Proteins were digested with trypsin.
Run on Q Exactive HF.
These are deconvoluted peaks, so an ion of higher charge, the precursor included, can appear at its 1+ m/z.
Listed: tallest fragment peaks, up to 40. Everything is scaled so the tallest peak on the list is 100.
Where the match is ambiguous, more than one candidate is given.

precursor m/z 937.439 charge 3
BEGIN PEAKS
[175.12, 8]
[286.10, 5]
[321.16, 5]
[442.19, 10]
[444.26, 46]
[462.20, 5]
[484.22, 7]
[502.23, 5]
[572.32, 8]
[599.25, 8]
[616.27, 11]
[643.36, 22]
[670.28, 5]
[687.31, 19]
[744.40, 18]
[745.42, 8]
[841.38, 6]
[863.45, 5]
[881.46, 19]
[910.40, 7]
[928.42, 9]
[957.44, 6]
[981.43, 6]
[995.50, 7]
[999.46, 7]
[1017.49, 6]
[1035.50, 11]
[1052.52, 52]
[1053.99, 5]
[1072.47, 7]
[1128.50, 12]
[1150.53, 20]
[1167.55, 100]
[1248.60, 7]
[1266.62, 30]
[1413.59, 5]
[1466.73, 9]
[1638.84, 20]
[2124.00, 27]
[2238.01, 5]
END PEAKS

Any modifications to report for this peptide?
Yes, as follows: deamidation on N18.

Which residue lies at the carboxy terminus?
R (arginine).

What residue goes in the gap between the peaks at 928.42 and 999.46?
The match is alanine (A): gap 71.04, residue mass 71.04.

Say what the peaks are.
y(11) = 1167.55, y(10) = 1052.52, y(4) = 444.26, y(12) = 1266.62, y(21) = 2124.00, y(6) = 643.36, y(11)-NH3 = 1150.53, b(7) = 687.31, y(8) = 881.46, y(7) = 744.40, b(12) = 1128.50, y(10)-NH3 = 1035.50, internal-PGPSYN = 616.27, internal-PGSAE = 442.19, y(14) = 1466.73, b(10) = 928.42, y(5) = 572.32, y(1) = 175.12, b(11) = 999.46, y(9) = 995.50, b(10)-H2O = 910.40, b(9) = 841.38, b(11)-H2O = 981.43, y(21)-NH3^2 = 1053.99, y(8)-H2O = 863.45, b(7)-NH3 = 670.28, internal-PSYN = 462.20, b(15)-H2O = 1413.59, internal-PGPSY = 502.23

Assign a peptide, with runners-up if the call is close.
APGPSYNPGSAESESLVN[+0.9840]GNHTAQPATR
Confidence: very high, 99%

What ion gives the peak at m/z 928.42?
The annotation at m/z 928.42 is b(10), which stands for the first 10 residues (APGPSYNPGS), charge 1+.

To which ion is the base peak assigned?
m/z 1167.55 is due to y(11), that is, the last 11 residues (NGNHTAQPATR), charge 1+.